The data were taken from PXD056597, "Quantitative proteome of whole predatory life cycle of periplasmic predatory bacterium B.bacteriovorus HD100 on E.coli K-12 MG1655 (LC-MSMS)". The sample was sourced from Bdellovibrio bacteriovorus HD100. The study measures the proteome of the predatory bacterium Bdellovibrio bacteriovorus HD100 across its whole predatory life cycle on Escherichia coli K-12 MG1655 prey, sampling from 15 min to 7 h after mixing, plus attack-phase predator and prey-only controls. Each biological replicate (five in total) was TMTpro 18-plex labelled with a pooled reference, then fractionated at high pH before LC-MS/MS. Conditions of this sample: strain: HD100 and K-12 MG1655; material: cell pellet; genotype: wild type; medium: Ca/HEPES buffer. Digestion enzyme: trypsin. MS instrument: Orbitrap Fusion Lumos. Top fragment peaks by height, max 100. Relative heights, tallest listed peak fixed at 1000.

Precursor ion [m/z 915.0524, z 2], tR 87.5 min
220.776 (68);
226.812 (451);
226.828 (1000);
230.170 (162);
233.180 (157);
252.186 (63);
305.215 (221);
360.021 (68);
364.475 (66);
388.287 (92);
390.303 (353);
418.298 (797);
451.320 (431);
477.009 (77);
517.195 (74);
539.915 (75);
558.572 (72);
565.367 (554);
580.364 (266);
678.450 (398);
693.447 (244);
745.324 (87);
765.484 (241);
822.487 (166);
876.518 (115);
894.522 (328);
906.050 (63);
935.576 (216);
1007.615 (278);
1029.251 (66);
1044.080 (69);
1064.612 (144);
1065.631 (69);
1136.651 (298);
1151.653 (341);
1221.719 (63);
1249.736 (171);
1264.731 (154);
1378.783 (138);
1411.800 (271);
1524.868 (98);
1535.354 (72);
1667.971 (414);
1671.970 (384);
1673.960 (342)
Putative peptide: [TMTpro]-IFISELELEK[TMTpro]
Probability correct: 99%
Lower-ranked matches: none close
Modifications: a TMTpro tag on the N-terminus and a TMTpro tag on K10; Molecular formula: C73[13C]14H143N13[15N]4O24; Precursor mass error: +3.3 ppm; From protein: 2-oxoadipate dioxygenase/decarboxylase (Bd2420, Q6MKH3); Protein positions: 93-102; Protein's organism: Bdellovibrio bacteriovorus; Measured neutral mass: 1828.090 Da; Order taken from the database: none
Ion assignments: whole tag at 305.215, a(1) at 390.303, b(1) at 418.298, y(1) at 451.320, b(2) at 565.367, y(2) at 580.364, b(3) at 678.450, y(3) at 693.447, b(4) at 765.484, y(4) at 822.487, b(5)-18 at 876.518, b(5) at 894.522, parent-18^2 at 906.050, y(5) at 935.576, b(6) at 1007.615, y(6) at 1064.612, b(7) at 1136.651, y(7) at 1151.653, b(8) at 1249.736, y(8) at 1264.731, b(9) at 1378.783, y(9) at 1411.800